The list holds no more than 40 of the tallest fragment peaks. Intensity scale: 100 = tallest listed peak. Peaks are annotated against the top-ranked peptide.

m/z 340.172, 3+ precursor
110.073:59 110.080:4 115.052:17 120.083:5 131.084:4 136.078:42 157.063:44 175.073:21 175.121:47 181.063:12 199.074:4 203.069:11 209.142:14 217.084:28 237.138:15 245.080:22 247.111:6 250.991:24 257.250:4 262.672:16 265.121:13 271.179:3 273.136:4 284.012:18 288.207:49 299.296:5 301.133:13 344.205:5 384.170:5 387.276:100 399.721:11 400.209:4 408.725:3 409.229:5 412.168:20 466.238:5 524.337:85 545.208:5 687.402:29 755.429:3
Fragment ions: 175.12: y1 +R | 288.21: y2 +I | 387.28: y3 +V | 524.34: y4 +H | 262.67: y4²⁺ | 687.40: y5 +Y | 344.21: y5²⁺ | 408.73: y6²⁺ +E | 466.24: y7²⁺ +D | 203.07: b2 +SD | 271.18: y2-NH3 | 399.72: y6-H2O²⁺ | 400.21: y6-NH3²⁺ | 175.07: a2 | 209.14: internal-HV-CO | 217.08: internal-DE-CO | 237.14: internal-HV | 245.08: internal-DE | 273.14: internal-YH-CO | 301.13: internal-YH | 545.21: internal-DEYH | 110.07: imm H | 136.08: imm Y
Best candidate: SDEYHVIR
Assignment confidence: very high, 99%
Not ruled out: none
Monoisotopic mass: 1017.4880 Da
Bonds covered: 7 of 7
Protein's organism: Homo sapiens
Precursor neutral mass: 1017.494 Da

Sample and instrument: Organism: Homo sapiens. MS/MS fragmentation: HCD.